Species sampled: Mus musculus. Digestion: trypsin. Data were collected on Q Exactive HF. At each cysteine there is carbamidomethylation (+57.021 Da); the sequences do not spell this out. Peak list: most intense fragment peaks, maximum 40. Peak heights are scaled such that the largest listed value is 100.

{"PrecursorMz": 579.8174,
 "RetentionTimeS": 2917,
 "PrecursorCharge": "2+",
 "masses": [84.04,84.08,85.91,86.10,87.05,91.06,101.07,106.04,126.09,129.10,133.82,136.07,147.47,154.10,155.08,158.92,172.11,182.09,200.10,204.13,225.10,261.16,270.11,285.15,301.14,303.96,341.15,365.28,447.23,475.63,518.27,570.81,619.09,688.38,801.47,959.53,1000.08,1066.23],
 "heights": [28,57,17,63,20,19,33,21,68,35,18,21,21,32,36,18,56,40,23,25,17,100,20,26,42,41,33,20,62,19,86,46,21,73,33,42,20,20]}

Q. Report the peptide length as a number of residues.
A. The peptide is 11 residues long.

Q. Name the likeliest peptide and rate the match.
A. QASALK[Acetyl]AWGGK, secure

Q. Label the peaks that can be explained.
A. y2 at 204.13, y3 at 261.16, y4 at 447.23, y5 at 518.27, y6 at 688.38, y7 at 801.47, y9 at 959.53, b2 at 200.10, y1-H2O at 129.10, b2-H2O at 182.09, b3-NH3 at 270.11, b4-NH3 at 341.15, a1 at 101.07, a2 at 172.11, precursor-H2O 2+ at 570.81, imm. Q-NH3 at 84.04, imm. K-NH3 at 84.08, imm. L/I at 86.10, imm. K(ac)-NH3 at 126.09

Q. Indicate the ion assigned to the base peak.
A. The ion y3 gives the peak at m/z 261.16; it corresponds to the last 3 residues (GGK), charge 1+.

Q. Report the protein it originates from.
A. Fructose-bisphosphate aldolase A (Aldoa, P05064), residues 307 to 317; it is shared, with other genes numbering 2.

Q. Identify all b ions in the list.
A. b2.

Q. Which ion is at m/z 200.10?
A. The identity of the m/z 200.10 peak is b2: the first 2 residues (QA), charge 1+.